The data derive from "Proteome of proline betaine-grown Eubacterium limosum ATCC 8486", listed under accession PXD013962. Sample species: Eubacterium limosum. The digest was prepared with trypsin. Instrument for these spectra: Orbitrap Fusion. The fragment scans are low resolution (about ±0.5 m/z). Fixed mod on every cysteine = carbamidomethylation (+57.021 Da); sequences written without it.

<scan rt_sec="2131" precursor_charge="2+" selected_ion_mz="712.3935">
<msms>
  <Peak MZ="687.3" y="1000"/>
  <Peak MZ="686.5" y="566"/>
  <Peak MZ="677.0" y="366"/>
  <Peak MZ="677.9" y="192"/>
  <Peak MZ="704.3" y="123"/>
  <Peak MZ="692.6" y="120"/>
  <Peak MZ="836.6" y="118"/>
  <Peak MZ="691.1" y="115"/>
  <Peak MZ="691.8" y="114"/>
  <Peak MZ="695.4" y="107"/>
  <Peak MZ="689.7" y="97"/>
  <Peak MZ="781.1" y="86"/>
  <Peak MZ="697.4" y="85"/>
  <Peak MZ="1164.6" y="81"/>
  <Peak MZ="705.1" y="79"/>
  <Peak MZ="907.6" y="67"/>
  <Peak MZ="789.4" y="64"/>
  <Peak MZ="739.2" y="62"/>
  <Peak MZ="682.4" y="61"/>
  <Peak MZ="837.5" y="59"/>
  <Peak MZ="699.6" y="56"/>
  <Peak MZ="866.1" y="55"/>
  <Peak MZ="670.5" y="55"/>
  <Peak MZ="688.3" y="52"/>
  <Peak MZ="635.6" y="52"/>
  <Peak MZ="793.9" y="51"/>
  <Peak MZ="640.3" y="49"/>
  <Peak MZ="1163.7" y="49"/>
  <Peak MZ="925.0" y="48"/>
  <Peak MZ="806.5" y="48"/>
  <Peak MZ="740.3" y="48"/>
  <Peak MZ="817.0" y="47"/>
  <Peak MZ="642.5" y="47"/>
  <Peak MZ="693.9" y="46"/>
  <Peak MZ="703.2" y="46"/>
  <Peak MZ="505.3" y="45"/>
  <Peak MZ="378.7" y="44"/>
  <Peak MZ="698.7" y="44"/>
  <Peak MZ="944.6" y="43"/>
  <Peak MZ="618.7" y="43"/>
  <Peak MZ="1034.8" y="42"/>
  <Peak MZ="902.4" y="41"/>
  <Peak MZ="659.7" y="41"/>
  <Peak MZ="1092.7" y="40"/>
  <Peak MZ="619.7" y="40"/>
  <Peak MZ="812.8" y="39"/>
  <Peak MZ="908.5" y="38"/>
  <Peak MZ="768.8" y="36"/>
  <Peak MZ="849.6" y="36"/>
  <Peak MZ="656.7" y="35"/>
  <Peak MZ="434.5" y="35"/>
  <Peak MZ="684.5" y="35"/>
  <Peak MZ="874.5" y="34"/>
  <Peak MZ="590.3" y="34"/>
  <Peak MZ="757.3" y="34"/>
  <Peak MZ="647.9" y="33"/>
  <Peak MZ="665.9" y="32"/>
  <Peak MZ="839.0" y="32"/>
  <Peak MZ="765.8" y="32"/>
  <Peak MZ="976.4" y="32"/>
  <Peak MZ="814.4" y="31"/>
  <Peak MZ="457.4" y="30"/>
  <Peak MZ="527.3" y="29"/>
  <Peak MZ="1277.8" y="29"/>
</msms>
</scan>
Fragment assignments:
y4	434.5
y5	505.3
y6	618.7
y7	689.7
b8	806.5
y8	836.6
y8 13C	837.5
y9	907.6
y9 13C	908.5
y11	1092.7
y12	1163.7
b13	1277.8
What it could be:
* IFANAAFAIAGMVK (good, 90%)
PTMs: none
Calculated monoisotopic mass: 1422.7693 Da
Precursor mass error: +2.2 ppm
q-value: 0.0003
Measured neutral mass: 1422.772 Da